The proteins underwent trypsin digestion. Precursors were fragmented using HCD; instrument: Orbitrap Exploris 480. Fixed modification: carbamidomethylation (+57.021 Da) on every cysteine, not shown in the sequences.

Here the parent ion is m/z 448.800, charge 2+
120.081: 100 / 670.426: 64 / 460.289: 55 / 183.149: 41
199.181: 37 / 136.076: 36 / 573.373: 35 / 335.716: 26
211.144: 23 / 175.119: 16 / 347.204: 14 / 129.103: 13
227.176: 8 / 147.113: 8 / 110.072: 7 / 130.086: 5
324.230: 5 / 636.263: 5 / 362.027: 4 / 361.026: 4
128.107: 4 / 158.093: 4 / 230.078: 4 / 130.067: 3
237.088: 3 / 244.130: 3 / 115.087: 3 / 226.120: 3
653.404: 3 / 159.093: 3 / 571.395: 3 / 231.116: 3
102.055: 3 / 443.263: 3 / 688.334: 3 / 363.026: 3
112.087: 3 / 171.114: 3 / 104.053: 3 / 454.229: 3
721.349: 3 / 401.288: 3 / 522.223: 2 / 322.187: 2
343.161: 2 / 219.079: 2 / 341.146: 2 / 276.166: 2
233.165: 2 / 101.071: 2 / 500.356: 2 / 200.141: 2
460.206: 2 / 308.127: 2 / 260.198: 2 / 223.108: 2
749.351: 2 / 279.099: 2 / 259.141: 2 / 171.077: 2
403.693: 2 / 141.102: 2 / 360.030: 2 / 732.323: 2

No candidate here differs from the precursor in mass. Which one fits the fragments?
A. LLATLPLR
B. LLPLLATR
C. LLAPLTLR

B

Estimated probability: 99%
Assignments:
175.119: y1 +R
276.166: y2 +T
347.204: y3 +A
460.289: y4 +L
573.373: y5 +L
670.426: y6 +P
335.716: y6^2
227.176: b2 +LL
324.230: b3 +P
158.093: y1-NH3
259.141: y2-NH3
443.263: y4-NH3
653.404: y6-NH3
199.181: a2
183.149: int. LP-CO
211.144: int. LP
112.087: immonium R-NH3